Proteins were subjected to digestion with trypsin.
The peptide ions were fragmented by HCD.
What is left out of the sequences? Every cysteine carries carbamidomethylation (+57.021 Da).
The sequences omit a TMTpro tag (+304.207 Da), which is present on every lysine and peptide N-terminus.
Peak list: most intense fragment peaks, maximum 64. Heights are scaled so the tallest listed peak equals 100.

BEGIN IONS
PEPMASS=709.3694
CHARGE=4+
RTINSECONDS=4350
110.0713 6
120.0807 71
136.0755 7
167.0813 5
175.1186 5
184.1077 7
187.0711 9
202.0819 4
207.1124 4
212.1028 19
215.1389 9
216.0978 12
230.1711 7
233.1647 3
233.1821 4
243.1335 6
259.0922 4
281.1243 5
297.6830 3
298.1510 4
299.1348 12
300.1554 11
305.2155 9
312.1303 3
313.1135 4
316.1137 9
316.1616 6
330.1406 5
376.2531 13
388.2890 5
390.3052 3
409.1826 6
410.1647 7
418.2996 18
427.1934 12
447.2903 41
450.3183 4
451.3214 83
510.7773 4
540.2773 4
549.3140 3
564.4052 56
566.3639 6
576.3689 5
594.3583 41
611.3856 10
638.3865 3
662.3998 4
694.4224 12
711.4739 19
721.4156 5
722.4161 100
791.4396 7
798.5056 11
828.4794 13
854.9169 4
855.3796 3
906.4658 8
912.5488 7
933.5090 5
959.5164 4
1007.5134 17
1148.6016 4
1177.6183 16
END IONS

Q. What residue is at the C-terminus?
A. Lysine (K).

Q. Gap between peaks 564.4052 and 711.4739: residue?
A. With a residue mass of 147.0684, phenylalanine (F) matches the gap of 147.0687.

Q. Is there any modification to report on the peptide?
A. No.

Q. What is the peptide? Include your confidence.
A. AAFQPNSQIGEEMSQNSFIK
Conf.: very strong

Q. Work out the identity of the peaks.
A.
- y1, 451.3214
- y2, 564.4052
- y3, 711.4739
- y4, 798.5056
- y5, 912.5488
- b1, 376.2531
- b2, 447.2903
- b3, 594.3583
- b4, 722.4161
- b6, 933.5090
- b8, 1148.6016
- a3, 566.3639
- a4, 694.4224
- int(PN-CO), 184.1077
- int(GE), 187.0711
- int(NS), 202.0819
- int(PN), 212.1028
- int(SQ), 216.0978
- int(EE), 259.0922
- int(PNS-H2O), 281.1243
- int(PNS), 299.1348
- int(IGE), 300.1554
- int(NSQ-H2O), 312.1303
- int(GEE), 316.1137
- int(NSQ), 330.1406
- int(QPNS), 427.1934
- int(PNSQI), 540.2773
- F immonium, 120.0807
- intact tag, 305.2155

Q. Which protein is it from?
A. Apoptotic chromatin condensation inducer in the nucleus (ACIN1, Q9UKV3), residues 119 to 138.

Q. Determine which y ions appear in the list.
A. y1, y2, y3, y4 and y5.

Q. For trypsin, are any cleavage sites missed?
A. It has none.